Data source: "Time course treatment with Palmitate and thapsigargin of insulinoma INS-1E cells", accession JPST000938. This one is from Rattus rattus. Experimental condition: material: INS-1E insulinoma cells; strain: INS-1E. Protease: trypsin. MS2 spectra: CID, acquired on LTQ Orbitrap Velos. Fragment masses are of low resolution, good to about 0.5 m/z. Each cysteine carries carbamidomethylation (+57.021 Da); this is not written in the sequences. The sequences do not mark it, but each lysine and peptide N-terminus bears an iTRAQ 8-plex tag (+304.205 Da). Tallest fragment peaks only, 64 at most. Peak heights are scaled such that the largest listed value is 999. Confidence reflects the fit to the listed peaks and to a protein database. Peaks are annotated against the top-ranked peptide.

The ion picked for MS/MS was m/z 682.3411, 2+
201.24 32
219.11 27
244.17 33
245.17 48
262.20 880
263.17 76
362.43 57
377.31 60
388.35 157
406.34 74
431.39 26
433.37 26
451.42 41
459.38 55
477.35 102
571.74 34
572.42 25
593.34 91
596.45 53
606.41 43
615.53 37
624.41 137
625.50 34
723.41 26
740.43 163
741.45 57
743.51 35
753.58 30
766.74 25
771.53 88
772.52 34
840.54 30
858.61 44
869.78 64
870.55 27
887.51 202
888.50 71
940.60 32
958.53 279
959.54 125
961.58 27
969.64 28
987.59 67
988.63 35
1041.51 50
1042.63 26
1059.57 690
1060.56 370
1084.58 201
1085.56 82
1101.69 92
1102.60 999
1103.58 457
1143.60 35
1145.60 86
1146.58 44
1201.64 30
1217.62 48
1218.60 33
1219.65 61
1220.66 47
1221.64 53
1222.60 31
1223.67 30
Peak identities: 244.17 [y2-H2O+], 262.20 [y2+], 377.31 [y3+], 406.34 [b1+], 459.38 [b2-H2O+], 477.35 [b2+], 593.34 [y5+], 596.45 [a3+], 606.41 [b3-H2O+], 624.41 [b3+], 625.50 [b3+ M+1], 723.41 [y6-NH3+], 740.43 [y6+], 741.45 [y6+ M+1], 743.51 [a4+], 753.58 [b4-H2O+], 771.53 [b4+], 772.52 [b4+ M+1], 840.54 [b5-H2O+], 858.61 [b5+], 887.51 [y7+], 888.50 [y7+ M+1], 958.53 [y8+], 959.54 [y8+ M+1], 969.64 [b6-H2O+], 987.59 [b6+], 988.63 [b6+ M+1], 1084.58 [b7-H2O+], 1085.56 [b7-H2O+ M+1], 1102.60 [b7+], 1103.58 [b7+ M+1]
Shortlist: {"TAFFSEDSR": "secure"}
Modifications: only the fixed ones | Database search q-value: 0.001 | Protein: Cadherin-1 (Cdh1, Q9R0T4) | Location: 70-78 | Residues whose order the peaks leave open: S8-R9